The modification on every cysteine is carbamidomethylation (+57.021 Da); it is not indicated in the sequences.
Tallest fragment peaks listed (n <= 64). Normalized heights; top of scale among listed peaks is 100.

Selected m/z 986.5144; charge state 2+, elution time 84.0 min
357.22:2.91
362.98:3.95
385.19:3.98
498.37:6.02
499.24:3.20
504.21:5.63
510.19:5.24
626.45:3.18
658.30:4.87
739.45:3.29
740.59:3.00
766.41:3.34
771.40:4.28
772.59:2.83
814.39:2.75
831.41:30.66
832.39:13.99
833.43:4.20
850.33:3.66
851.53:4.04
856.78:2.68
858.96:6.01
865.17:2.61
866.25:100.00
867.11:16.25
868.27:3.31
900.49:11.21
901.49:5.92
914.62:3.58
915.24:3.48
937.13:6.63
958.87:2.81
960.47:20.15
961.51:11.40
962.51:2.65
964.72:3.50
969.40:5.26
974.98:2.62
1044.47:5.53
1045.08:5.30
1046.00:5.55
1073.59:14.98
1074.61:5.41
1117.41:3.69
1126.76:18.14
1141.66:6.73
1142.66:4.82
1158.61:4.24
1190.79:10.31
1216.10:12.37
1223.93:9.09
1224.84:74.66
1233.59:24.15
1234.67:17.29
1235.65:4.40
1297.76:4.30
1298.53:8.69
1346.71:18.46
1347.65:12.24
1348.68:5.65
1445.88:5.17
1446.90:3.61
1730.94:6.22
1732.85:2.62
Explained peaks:
m/z 504.21: y5
m/z 831.41: y8
m/z 960.47: y9
m/z 1073.59: y10
m/z 1233.59: y11
m/z 1346.71: y12
m/z 1445.88: y13
m/z 1730.94: y16
m/z 866.25: y16^2
m/z 626.45: b6
m/z 739.45: b7
m/z 1141.66: b10
m/z 814.39: y8-NH3
m/z 510.19: b5-NH3
m/z 832.39: y8 iso1
m/z 961.51: y9 iso1
m/z 1074.61: y10 iso1
m/z 1142.66: b10 iso1
m/z 1234.67: y11 iso1
m/z 1347.65: y12 iso1
m/z 1446.90: y13 iso1
ID: LKPGMVLCIEPMVNAGSR (prob. 90%)
Theoretical neutral mass: 1971.0104 Da | Mass error: +2.0 ppm | Explained intensity: 51% | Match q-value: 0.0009 | Source protein: Methionine aminopeptidase (map, A0A7W0BZF7) | Organism: Thermaerobacillus caldiproteolyticus | Observed mass: 1971.014 Da | Order taken from the database: L1-K2, P3-M5, P11-V13, N14-R18

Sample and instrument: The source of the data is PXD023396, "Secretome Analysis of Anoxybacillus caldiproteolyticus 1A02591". Sample organism: Thermaerobacillus caldiproteolyticus. Sample conditions: strain: 1A02591; material: culture supernatant (secretome); medium: casein medium (0.3% casein, 0.2% yeast extract, artificial seawater, pH 7.5); time: 12 h growth at 55°C; extract: TCA/acetone precipitated proteins, trypsin digest; genome: JAEILW000000000. Proteins were subjected to digestion with trypsin. MS/MS on LTQ Orbitrap Elite, fragmentation by CID. Fragment m/z values are accurate only to about 0.5.